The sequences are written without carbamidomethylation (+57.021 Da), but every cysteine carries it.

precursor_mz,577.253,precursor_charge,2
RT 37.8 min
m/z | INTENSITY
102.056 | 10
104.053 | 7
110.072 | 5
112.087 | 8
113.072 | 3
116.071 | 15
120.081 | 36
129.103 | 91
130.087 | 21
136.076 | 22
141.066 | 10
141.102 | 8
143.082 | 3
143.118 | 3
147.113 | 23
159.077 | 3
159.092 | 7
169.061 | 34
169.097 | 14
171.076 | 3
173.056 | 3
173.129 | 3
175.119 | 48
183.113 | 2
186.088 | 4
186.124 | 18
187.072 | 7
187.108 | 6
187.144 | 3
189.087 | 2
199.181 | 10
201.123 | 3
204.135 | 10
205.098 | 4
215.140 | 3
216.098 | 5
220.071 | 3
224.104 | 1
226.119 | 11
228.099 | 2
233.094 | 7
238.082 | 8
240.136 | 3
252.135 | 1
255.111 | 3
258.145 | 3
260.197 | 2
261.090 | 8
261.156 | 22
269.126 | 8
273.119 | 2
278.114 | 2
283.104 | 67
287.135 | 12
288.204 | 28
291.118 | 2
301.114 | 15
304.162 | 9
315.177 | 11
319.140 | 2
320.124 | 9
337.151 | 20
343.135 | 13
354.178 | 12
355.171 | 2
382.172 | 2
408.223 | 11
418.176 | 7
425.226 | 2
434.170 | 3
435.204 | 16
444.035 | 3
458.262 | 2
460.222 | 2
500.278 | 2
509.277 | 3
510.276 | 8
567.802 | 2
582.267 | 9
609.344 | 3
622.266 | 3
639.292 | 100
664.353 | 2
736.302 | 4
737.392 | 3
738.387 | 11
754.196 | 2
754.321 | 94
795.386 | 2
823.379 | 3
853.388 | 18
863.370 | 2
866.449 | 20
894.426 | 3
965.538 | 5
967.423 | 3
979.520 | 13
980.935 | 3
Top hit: EGNVDGFMER (confidence 0.99)
Theoretical neutral mass: 1152.4870 Da | Share of listed intensity explained: 49% | Backbone bonds with an ion: 8 of 9
Annotated peaks:
a1: 102.056
imm. M: 104.053
imm. R-NH3: 112.087
imm. F: 120.081
a2: 159.077
b2-H2O: 169.061
int(DG): 173.056
y1: 175.119
b2: 187.072
int(GF): 205.098
int(ME-CO): 233.094
int(ME): 261.090
a3: 273.119
b3-H2O: 283.104
y2-NH3: 287.135
b3: 301.114
y2: 304.162
int(DGF): 320.124
b4-H2O: 382.172
y3-NH3: 418.176
y3: 435.204
y4: 582.267
y5-NH3: 622.266
y5: 639.292
y6-H2O: 736.302
y6: 754.321
y7: 853.388
y8: 967.423

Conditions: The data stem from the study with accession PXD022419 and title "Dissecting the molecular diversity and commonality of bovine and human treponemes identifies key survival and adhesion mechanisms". The sample: material: cell pellet. Enzymatic digestion was performed using trypsin. Acquired on Q Exactive.